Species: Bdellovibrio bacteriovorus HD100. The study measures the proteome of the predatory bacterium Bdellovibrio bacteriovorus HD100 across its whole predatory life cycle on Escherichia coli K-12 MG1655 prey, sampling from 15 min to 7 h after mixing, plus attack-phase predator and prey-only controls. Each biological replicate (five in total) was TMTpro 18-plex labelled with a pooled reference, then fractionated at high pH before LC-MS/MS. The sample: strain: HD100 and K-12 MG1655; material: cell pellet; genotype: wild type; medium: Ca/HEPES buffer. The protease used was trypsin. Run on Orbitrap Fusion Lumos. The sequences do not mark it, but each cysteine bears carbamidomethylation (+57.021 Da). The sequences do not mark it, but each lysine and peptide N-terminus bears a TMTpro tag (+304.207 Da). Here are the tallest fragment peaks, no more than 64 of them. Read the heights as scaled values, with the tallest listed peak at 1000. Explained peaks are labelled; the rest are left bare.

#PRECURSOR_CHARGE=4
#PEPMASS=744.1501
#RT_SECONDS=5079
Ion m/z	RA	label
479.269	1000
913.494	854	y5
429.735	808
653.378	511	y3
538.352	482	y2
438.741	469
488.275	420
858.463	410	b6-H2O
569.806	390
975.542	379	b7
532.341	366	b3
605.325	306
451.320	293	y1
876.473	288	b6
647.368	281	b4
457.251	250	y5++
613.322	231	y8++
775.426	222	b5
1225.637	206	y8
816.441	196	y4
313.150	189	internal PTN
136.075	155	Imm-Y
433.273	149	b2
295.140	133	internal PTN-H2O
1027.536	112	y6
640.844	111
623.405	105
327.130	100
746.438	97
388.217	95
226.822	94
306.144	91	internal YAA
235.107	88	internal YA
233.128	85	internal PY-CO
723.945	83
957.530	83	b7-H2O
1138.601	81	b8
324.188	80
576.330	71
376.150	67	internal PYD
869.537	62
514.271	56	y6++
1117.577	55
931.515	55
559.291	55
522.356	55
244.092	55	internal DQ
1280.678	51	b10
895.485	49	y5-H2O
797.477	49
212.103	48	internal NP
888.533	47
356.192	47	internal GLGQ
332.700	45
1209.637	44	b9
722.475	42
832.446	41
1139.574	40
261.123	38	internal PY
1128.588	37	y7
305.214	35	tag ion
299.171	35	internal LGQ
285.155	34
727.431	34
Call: GAVDQTVYAALGLGQPTNPYDSK (prob. 0.99)
Modifications: only the fixed ones; Molecular formula: C120[13C]14H211N29[15N]4O42; Calculated mass: 2972.5740 Da; Mass error: -0.9 ppm; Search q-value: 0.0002; Protein match: enoyl-CoA hydratase (Bd1836, Q6MM12); Residues: 602-624; Species: Bdellovibrio bacteriovorus; Order not fixed by the main ion series: G1-A2, L11-Q15